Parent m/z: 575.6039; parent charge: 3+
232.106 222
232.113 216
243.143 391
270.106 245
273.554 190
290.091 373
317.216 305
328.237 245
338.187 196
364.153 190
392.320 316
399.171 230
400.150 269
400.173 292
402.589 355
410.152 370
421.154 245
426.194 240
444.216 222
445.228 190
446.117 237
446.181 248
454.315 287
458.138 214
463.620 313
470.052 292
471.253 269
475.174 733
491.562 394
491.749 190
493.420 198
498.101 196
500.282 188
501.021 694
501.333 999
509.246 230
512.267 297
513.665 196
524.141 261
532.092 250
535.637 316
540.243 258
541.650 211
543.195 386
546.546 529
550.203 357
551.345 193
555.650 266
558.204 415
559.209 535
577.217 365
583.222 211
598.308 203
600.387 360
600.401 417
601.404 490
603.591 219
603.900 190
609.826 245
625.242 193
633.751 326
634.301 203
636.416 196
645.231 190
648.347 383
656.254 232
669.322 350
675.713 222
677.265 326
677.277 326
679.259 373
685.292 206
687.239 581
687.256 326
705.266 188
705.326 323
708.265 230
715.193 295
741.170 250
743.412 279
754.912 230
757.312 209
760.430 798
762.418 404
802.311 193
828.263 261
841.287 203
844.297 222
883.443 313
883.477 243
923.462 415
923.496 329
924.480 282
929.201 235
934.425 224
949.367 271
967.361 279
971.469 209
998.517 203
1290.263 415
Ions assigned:
317.216 → y3+ +AVK
501.333 → y5+ +IA
600.401 → y6+ +V
760.430 → y7+ +C(cam)
923.496 → y8+ +Y
475.174 → b3+ +C(cam)QW
705.266 → b5+ +TE
802.311 → b6+ +P
743.412 → y7-NH3+
458.138 → b3-NH3+
558.204 → b4-H2O+
687.256 → b5-H2O+
677.265 → a5+
ID: C(cam)QWTEPYC(cam)VIAAVK
Assignment confidence: 99%
Alternatives: none
PTMs: carbamidomethylation on C1 and carbamidomethylation on C8; Calculated monoisotopic mass: 1723.8062 Da; Explained intensity: 18%; Cleavages seen: 7 of 13; Order taken from the database: C1-W3, T4-E5, I10-A11, A12-K14

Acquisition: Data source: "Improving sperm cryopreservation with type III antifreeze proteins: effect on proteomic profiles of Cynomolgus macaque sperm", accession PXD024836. Sample conditions: organism: Macaca fascicularis; material: sperm. Proteins were subjected to digestion with trypsin. Data acquired on timsTOF Pro.